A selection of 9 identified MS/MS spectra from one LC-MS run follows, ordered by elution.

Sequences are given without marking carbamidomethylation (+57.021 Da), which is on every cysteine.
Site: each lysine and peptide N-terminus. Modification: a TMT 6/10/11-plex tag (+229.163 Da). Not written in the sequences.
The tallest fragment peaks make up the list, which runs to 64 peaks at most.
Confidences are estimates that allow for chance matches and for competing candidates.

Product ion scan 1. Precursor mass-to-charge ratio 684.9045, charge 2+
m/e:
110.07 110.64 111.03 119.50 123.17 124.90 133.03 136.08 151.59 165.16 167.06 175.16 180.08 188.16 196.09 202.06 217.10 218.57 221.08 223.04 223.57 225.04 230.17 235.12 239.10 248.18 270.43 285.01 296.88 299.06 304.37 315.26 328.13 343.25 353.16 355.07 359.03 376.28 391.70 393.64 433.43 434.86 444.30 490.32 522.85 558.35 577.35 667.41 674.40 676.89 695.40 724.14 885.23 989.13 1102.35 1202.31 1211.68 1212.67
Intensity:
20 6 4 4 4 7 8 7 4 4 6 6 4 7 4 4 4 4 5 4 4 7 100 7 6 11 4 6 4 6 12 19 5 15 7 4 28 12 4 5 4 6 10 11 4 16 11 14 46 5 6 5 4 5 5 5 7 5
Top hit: ITNHPSNK
Assignment confidence: high, 99%
Marked peaks: 110.07 is imm H; 230.17 is cleaved tag; 315.26 is a1; 343.25 is b1; 353.16 is int(TNH); 376.28 is y1; 444.30 is b2; 490.32 is y2; 558.35 is b3; 577.35 is y3; 667.41 is a4; 674.40 is y4; 695.40 is b4

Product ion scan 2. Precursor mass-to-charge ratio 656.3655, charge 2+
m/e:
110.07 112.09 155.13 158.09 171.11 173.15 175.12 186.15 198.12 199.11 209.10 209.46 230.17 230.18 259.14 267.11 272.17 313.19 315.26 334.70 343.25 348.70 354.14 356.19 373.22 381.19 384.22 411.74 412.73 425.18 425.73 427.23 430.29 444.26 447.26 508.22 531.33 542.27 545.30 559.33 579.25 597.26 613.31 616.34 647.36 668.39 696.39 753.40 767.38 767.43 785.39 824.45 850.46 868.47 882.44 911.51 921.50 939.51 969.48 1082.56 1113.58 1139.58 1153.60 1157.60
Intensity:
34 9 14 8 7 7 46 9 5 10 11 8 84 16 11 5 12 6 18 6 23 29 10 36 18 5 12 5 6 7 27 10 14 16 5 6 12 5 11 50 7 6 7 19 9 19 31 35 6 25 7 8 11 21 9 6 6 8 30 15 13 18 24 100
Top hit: LSEHATAPTR
Assignment confidence: high, 99%
Marked peaks: 110.07 is imm H; 112.09 is imm R-NH3; 158.09 is y1-NH3; 171.11 is int(PT-CO); 175.12 is y1; 199.11 is int(PT); 209.10 is int(HA); 230.17 is cleaved tag; 259.14 is y2-NH3; 267.11 is int(EH); 315.26 is a1; 343.25 is b1; 354.14 is int(SEH); 356.19 is y3-NH3; 373.22 is y3; 381.19 is int(HATA); 384.22 is b5²⁺; 425.18 is int(SEHA); 425.73 is b6-H2O²⁺; 427.23 is y4-NH3; 430.29 is b2; 444.26 is y4; 531.33 is a3; 545.30 is y5; 559.33 is b3; 616.34 is y6; 647.36 is parent-H2O²⁺; 668.39 is a4; 696.39 is b4; 753.40 is y7; 767.43 is b5; 850.46 is b6-H2O; 868.47 is b6; 882.44 is y8; 911.51 is a7; 921.50 is b7-H2O; 939.51 is b7; 969.48 is y9

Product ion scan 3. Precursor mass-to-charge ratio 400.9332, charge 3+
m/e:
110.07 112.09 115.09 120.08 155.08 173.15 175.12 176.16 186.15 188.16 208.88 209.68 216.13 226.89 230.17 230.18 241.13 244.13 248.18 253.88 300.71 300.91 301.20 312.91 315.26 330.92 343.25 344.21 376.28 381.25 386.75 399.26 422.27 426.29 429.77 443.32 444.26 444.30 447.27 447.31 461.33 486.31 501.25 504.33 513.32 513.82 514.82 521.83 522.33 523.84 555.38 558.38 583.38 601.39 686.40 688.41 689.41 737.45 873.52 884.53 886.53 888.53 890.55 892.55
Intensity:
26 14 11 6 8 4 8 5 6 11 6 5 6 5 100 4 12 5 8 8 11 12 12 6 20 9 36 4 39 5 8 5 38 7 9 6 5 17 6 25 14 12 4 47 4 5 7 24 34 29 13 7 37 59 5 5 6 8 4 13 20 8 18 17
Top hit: ITRPGAK
Assignment confidence: high, 99%
Marked peaks: 112.09 is imm R-NH3; 230.17 is cleaved tag; 300.71 is b3²⁺; 301.20 is y4²⁺; 315.26 is a1; 343.25 is b1; 376.28 is y1; 426.29 is b2-H2O; 429.77 is y6²⁺; 444.30 is b2; 447.31 is y2; 504.33 is y3; 583.38 is b3-NH3; 601.39 is y4; 737.45 is b5-NH3

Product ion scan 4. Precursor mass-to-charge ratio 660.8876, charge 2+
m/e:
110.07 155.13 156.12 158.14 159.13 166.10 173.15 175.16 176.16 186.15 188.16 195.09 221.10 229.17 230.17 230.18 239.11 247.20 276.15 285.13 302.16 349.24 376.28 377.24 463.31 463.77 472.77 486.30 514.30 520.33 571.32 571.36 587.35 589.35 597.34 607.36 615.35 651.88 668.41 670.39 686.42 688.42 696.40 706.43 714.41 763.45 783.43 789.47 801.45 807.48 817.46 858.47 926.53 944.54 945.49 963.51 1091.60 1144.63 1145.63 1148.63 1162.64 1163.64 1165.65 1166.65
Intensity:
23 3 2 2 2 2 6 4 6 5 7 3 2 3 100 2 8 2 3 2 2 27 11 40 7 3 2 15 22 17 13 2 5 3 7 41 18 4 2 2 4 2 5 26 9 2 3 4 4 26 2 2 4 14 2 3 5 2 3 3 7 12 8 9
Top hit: FHTVSGSK
Assignment confidence: high, 99%
Marked peaks: 110.07 is imm H; 221.10 is int(HT-H2O); 230.17 is cleaved tag; 239.11 is int(HT); 349.24 is a1; 376.28 is y1; 377.24 is b1; 463.31 is y2; 463.77 is y7-H2O²⁺; 472.77 is y7²⁺; 486.30 is a2; 514.30 is b2; 520.33 is y3; 587.35 is a3; 589.35 is y4-H2O; 597.34 is b3-H2O; 607.36 is y4; 615.35 is b3; 651.88 is parent-H2O²⁺; 686.42 is a4; 688.42 is y5-H2O; 696.40 is b4-H2O; 706.43 is y5; 714.41 is b4; 783.43 is b5-H2O; 789.47 is y6-H2O; 801.45 is b5; 807.48 is y6; 858.47 is b6; 926.53 is y7-H2O; 944.54 is y7; 945.49 is b7

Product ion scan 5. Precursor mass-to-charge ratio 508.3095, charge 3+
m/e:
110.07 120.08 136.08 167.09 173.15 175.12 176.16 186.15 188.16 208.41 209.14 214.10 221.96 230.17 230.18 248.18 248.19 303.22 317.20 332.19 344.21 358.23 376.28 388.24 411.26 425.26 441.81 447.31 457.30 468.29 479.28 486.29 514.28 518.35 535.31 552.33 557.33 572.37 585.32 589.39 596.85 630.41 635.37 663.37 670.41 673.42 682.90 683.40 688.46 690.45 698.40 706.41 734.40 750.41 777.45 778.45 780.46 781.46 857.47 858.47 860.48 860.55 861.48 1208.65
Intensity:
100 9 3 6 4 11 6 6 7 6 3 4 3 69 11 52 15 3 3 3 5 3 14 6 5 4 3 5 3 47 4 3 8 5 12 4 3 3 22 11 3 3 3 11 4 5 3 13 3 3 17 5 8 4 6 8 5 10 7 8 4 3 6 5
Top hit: TGFQAVTGKR
Assignment confidence: fairly high, 90%
Marked peaks: 120.08 is imm F; 175.12 is y1; 230.17 is cleaved tag; 303.22 is a1; 388.24 is b2; 535.31 is b3; 572.37 is y3-NH3; 596.85 is y9²⁺; 635.37 is a4; 663.37 is b4; 673.42 is y4-NH3; 690.45 is y4; 706.41 is a5; 734.40 is b5; 860.55 is y6

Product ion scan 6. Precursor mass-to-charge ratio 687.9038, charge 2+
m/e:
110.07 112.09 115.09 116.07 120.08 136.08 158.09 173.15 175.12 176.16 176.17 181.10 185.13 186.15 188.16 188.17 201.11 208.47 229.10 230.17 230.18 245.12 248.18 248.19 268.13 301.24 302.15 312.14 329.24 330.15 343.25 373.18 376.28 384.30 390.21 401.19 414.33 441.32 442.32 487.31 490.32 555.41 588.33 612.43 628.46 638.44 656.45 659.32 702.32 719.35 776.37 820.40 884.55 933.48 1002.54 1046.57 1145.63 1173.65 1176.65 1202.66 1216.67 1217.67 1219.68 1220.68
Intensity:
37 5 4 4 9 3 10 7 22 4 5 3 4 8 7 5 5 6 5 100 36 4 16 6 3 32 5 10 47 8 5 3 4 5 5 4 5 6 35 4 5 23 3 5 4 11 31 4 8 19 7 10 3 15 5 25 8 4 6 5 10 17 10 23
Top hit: VILTPMTAGSR
Assignment confidence: high, 99%
Marked peaks: 112.09 is imm R-NH3; 158.09 is y1-NH3; 175.12 is y1; 201.11 is int(PM-CO); 229.10 is int(PM); 230.17 is cleaved tag; 245.12 is y2-NH3; 301.24 is a1; 302.15 is y3-NH3; 312.14 is int(TPM-H2O); 329.24 is b1; 330.15 is int(TPM); 373.18 is y4-NH3; 390.21 is y4; 401.19 is int(PMTA); 414.33 is a2; 442.32 is b2; 555.41 is b3; 628.46 is a4; 638.44 is b4-H2O; 656.45 is b4; 702.32 is y7-NH3; 719.35 is y7; 820.40 is y8; 884.55 is b6; 933.48 is y9; 1046.57 is y10

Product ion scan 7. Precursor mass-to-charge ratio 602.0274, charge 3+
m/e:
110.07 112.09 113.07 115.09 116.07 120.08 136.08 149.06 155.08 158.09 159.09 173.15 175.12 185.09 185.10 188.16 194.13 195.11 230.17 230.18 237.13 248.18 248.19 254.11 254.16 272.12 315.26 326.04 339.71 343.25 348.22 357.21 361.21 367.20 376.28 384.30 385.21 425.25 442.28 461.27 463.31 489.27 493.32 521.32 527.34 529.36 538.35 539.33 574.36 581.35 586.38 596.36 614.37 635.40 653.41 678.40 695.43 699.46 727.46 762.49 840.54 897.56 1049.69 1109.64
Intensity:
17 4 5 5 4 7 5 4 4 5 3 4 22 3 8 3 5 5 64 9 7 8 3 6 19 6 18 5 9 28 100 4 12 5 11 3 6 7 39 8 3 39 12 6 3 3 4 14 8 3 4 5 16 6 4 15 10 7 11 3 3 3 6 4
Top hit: LPSSLLGPDPRPGLR
Assignment confidence: high, 99%
Marked peaks: 112.09 is imm R-NH3; 155.08 is int(GP); 158.09 is y1-NH3; 175.12 is y1; 185.09 is int(PS); 230.17 is cleaved tag; 254.11 is int(PSS-H2O); 254.16 is int(PR); 272.12 is int(PSS); 315.26 is a1; 339.71 is y6-NH3²⁺; 343.25 is b1; 348.22 is y6²⁺; 385.21 is int(PSSL); 425.25 is y4-NH3; 442.28 is y4; 521.32 is int(PRPGL); 527.34 is b3; 581.35 is y5-NH3; 586.38 is a4; 614.37 is b4; 678.40 is y6-NH3; 695.43 is y6; 699.46 is a5; 727.46 is b5; 840.54 is b6; 897.56 is b7; 1109.64 is b9

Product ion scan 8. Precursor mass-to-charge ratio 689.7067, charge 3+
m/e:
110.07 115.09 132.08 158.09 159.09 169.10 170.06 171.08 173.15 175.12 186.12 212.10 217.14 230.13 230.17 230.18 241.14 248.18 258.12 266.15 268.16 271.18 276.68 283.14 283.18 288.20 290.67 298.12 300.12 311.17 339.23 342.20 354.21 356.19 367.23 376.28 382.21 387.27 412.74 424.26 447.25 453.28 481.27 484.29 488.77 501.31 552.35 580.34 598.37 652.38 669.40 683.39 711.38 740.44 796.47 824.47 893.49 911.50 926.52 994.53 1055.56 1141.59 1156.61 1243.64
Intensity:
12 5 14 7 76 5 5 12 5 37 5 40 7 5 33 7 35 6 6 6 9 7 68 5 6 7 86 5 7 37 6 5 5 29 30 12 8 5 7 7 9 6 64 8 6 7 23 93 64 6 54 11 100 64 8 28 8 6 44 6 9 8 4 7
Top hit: HNVMISTEWAAPNVLR
Assignment confidence: high, 99%
Marked peaks: 110.07 is imm H; 158.09 is y1-NH3; 159.09 is imm W; 169.10 is int(AP); 175.12 is y1; 212.10 is int(PN); 230.13 is int(WA-CO); 230.17 is cleaved tag; 241.14 is b2²⁺; 258.12 is int(WA); 271.18 is y2-NH3; 283.14 is int(APN); 288.20 is y2; 290.67 is b3²⁺; 311.17 is int(PNV); 339.23 is a1; 356.19 is b4²⁺; 367.23 is b1; 382.21 is int(APNV); 387.27 is y3; 412.74 is b5²⁺; 424.26 is int(PNVL); 447.25 is b6-H2O²⁺; 453.28 is a2; 481.27 is b2; 484.29 is y4-NH3; 501.31 is y4; 552.35 is a3; 580.34 is b3; 598.37 is y5; 652.38 is y6-NH3; 669.40 is y6; 683.39 is a4; 711.38 is b4; 740.44 is y7; 796.47 is a5; 824.47 is b5; 893.49 is b6-H2O; 911.50 is b6; 926.52 is y8; 994.53 is b7-H2O; 1055.56 is y9; 1141.59 is b8; 1156.61 is y10; 1243.64 is y11

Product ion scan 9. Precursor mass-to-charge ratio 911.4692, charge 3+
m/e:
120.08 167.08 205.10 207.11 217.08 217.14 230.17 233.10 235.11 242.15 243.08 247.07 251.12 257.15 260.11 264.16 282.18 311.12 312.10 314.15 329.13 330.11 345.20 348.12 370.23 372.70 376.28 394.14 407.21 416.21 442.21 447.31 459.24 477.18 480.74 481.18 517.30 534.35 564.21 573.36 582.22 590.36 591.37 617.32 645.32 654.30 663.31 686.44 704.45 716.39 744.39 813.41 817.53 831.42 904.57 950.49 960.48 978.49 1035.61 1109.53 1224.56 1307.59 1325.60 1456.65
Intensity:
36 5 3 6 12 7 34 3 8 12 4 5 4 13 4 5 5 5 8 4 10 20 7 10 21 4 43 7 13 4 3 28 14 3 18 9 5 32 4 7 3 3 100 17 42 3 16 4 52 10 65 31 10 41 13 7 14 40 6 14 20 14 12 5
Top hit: DNWVSFMDTMLQMSILGSAK
Assignment confidence: high, 99%
Marked peaks: 120.08 is imm F; 205.10 is int(TM-CO); 207.11 is int(SF-CO); 217.08 is int(DT); 230.17 is cleaved tag; 233.10 is int(TM); 235.11 is int(SF); 242.15 is int(LQ); 247.07 is int(MD); 260.11 is int(QM); 330.11 is int(MDT-H2O); 345.20 is b1; 348.12 is int(MDT); 376.28 is y1; 394.14 is int(FMD); 442.21 is b2-NH3; 447.31 is y2; 459.24 is b2; 481.18 is int(SFMD); 534.35 is y3; 573.36 is y4-H2O; 591.37 is y4; 617.32 is a3; 645.32 is b3; 686.44 is y5-H2O; 704.45 is y5; 716.39 is a4; 744.39 is b4; 813.41 is b5-H2O; 817.53 is y6; 831.42 is b5; 904.57 is y7; 950.49 is a6; 960.48 is b6-H2O; 978.49 is b6; 1035.61 is y8; 1109.53 is b7; 1224.56 is b8; 1307.59 is b9-H2O; 1325.60 is b9; 1456.65 is b10

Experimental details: Sample organism: Homo sapiens. The protease used was trypsin. Instrument: Q Exactive HF; fragmentation: HCD.